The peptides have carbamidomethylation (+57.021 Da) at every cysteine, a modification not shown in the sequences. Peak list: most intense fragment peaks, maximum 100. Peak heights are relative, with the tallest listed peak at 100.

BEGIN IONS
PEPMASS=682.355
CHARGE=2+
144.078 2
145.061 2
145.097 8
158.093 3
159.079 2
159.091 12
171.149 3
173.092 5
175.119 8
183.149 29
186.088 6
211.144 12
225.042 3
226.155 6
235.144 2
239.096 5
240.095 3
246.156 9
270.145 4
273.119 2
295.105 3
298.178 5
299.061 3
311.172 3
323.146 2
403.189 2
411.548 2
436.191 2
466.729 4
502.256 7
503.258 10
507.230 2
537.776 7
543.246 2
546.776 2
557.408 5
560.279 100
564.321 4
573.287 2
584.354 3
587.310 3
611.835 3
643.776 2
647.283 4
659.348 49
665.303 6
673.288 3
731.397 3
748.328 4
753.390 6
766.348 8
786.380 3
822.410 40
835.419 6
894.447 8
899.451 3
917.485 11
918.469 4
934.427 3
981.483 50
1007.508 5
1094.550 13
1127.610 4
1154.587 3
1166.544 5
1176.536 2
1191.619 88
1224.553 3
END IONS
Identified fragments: y6 584.354; y7 +M(ox) 731.397; y8 +Y 894.447; y9 +S 981.483; y10 +I 1094.550; y11 +P 1191.619; b2 +TA 173.092; b3 +P 270.145; y9-CH4SO 917.485; y11-H2O²⁺ 587.310; a2 145.097; internal-PIS 298.178; internal-PAAA 311.172
Match: TAPISYM(ox)RPAAAV, probability 0.98
Molecular formula: C60H98N16O18S
Calculated mass: 1362.6966 Da
Matched intensity: 32%
Bond coverage: 6 of 12
Protein match: UDP-3-O-acyl-N-acetylglucosamine deacetylase (lpxC, P47205)
Protein's organism: Pseudomonas aeruginosa
Residues the ladder does not order: T1-A2, R8-V13

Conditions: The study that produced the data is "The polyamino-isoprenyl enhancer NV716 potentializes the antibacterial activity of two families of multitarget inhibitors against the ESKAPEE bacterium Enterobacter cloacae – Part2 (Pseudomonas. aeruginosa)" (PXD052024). Sampled organism(s): Pseudomonas aeruginosa BWHPSA046. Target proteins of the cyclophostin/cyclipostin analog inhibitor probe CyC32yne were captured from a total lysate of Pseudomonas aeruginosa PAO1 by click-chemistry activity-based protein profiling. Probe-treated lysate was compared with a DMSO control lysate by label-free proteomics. Sample details: strain: PAO1; material: total cell lysate; extract: streptavidin enrichment of desthiobiotin-clicked proteins. The proteins were cleaved with trypsin. MS instrument: Q Exactive Plus. Peaks come from MaxQuant's processed lists, in which most multiply charged fragments are given as 1+.